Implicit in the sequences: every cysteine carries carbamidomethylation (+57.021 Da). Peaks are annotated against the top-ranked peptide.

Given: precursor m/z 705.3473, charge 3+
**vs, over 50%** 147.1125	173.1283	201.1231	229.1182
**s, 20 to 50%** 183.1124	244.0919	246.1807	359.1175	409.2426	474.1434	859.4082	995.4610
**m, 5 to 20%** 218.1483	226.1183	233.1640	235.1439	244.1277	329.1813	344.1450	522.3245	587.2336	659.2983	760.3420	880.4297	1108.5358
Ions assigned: 147.1125 (y1 +K), 246.1807 (y2 +V), 409.2426 (y3 +Y), 522.3245 (y4 +L), 880.4297 (y7 +DQD), 995.4610 (y8 +D), 1108.5358 (y9 +L), 201.1231 (b2 +VT), 859.4082 (b8), 183.1124 (b2-H2O), 173.1283 (a2), 229.1182 (internal-LD), 244.0919 (internal-NE), 244.1277 (internal-DK), 344.1450 (internal-LDD), 359.1175 (internal-DDQ), 474.1434 (internal-DDQD)
Peptide call: VTADKTNEFLDDQDLYVK (very strong, 99%)
Mods: none
Chemical formula: C93H144N22O34
Theoretical neutral mass: 2113.0215 Da
Order taken from the database: V1-T2, A3-E8, D12-D14

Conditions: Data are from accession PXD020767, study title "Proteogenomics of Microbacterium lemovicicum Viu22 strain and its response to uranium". Sample: Microbacterium sp. LEw-1055. Recorded for this sample: strain: Viu22. The peptides come from proteins digested with trypsin. The mass spectrometer used for acquisition was Q Exactive HF.